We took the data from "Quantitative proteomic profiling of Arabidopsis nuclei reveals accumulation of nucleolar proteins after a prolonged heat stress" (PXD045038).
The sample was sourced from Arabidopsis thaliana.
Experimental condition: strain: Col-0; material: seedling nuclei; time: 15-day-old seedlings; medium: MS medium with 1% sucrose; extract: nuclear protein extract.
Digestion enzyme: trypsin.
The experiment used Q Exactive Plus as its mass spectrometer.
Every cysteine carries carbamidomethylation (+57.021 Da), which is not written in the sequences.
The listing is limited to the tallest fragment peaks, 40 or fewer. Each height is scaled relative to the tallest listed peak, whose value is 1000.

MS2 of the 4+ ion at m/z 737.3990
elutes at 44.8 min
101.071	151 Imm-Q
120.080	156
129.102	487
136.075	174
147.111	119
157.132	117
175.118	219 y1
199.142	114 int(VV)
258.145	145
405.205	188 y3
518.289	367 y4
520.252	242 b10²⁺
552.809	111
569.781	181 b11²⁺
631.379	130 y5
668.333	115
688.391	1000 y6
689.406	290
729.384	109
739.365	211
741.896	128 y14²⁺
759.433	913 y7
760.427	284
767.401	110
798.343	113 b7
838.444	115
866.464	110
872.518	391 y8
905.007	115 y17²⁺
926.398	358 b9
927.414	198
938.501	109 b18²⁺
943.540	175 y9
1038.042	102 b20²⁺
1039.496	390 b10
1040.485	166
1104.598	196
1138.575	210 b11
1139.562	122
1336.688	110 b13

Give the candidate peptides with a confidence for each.
SMTQHNVGALVVVKPGEQQALAGIITER
Estimated probability: 99%
Could also be: none